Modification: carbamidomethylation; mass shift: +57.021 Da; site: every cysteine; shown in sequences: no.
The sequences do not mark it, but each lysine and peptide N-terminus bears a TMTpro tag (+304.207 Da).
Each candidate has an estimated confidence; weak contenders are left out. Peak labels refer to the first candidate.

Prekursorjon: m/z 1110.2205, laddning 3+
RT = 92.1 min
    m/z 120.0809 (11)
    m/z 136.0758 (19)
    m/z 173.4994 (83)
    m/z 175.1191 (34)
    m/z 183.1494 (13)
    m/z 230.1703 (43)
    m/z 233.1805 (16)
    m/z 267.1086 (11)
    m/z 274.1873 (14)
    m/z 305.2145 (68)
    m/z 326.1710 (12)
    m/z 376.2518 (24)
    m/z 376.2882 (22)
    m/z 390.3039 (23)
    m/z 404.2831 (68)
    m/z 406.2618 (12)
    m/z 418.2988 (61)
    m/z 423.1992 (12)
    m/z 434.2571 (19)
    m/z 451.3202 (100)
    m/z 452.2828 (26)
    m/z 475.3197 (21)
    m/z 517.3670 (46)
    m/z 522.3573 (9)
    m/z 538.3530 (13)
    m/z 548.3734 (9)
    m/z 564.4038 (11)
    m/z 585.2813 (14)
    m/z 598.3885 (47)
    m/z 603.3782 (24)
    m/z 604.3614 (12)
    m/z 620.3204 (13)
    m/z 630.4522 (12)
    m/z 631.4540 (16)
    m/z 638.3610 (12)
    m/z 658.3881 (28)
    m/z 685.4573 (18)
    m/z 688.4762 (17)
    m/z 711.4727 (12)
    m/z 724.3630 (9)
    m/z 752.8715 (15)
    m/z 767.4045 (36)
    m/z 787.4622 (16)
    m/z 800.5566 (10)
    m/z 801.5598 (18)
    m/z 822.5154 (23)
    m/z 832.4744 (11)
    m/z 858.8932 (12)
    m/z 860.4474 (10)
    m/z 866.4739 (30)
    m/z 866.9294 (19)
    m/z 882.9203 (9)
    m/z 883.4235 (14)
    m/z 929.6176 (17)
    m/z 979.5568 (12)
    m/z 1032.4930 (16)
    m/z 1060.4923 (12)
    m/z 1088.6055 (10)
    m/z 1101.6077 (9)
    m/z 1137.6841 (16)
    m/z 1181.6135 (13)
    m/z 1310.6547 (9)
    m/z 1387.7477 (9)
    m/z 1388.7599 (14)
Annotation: 451.3202 is y1+; 598.3885 is y2+; 711.4727 is y3+; 1137.6841 is y7+; 404.2831 is b1+; 685.4573 is b4+; 822.5154 is b5+; 376.2882 is a1+; 326.1710 is int PLD; 120.0809 is imm. F; 136.0758 is imm. Y; 305.2145 is intact tag
Call: VPLAHPEDM(ox)DSSDNYAEPLDTIFK
Probability correct: 0.85
Chemical formula: C135[13C]14H228N30[15N]4O49S
Calculated monoisotopic mass: 3327.6466 Da
Precursor error: -2.1 ppm
Bonds covered: 7 of 23
Source protein: Rho GTPase-activating protein 5 (Arhgap5, A6HBI5)
Protein positions: 1077-1100
Measured neutral mass: 3327.640 Da
Order not fixed by the main ion series: P2-A4, P6-E17, P18-T21
Probable co-eluting peptide: LGELDGEITSTLVVQQGR, 2+, precursor 1110.11. Ions: 175.1191 is y1+; 475.3197 is b2+; 604.3614 is b3+; 832.4744 is b5+; 1088.6055 is y10+; 1387.7477 is y13+

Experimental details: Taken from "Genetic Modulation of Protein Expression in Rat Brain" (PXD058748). The sample material stems from Rattus norvegicus. Proteins were cut into peptides with trypsin. Mass spectrometer: Orbitrap Fusion. Fragmentation method: HCD.